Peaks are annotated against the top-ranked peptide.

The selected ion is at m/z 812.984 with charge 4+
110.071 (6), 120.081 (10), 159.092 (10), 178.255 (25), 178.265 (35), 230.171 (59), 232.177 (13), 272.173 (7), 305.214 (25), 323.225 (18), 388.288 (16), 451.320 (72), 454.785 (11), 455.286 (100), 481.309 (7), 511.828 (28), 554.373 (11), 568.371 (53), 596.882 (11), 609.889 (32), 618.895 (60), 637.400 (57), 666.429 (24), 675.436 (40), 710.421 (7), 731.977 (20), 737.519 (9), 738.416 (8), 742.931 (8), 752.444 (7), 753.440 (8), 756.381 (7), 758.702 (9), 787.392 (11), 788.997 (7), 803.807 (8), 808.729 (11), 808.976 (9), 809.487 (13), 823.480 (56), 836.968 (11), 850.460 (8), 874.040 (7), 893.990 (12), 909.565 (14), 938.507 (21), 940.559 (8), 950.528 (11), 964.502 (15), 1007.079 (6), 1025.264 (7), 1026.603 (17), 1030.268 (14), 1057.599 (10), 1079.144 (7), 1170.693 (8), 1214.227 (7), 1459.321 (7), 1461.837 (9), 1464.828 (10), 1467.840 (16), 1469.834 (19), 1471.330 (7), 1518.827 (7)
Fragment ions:
451.320,y1 +K[TMTpro]
637.400,y2 +W
823.480,y3 +W
938.507,y4 +D
742.931,y6(2+) +NK[TMTpro]
836.968,y8(2+) +ST
893.990,y9(2+) +N
950.528,y10(2+) +L
1007.079,y11(2+) +L
1057.599,y12(2+) +T
1170.693,y14(2+) +IL
737.519,b1 +[TMTpro]-K[TMTpro]
909.565,b3 +GD
455.286,b3(2+)
511.828,b4(2+) +I
568.371,b5(2+) +L
618.895,b6(2+) +T
675.436,b7(2+) +L
731.977,b8(2+) +L
788.997,b9(2+) +N
809.487,b14(3+)
609.889,b6-H2O(2+)
666.429,b7-H2O(2+)
874.040,b11-H2O(2+)
808.729,precursor-NH3(4+)
159.092,Imm-W
305.214,whole tag
808.976,precursor-NH3(4+) iso1
Suggested sequence: [TMTpro]-K[TMTpro]GDILTLLNSTNK[TMTpro]DWWK[TMTpro] - confident
Modifications: a TMTpro tag on the N-terminus, a TMTpro tag on K1, a TMTpro tag on K13 and a TMTpro tag on K17
Chemical formula: C125[13C]28H246N28[15N]8O39
Bonds covered: 13 of 16
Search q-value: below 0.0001
Residues the ladder does not order: G2-D3, S10-T11, N12-K13

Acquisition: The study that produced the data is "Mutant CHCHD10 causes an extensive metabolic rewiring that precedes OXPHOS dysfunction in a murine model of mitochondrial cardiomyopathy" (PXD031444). The analysed material came from Mus musculus. Sample conditions: material: heart. The proteins had been digested by trypsin. Instrument: Orbitrap Fusion Lumos (fragmentation by HCD).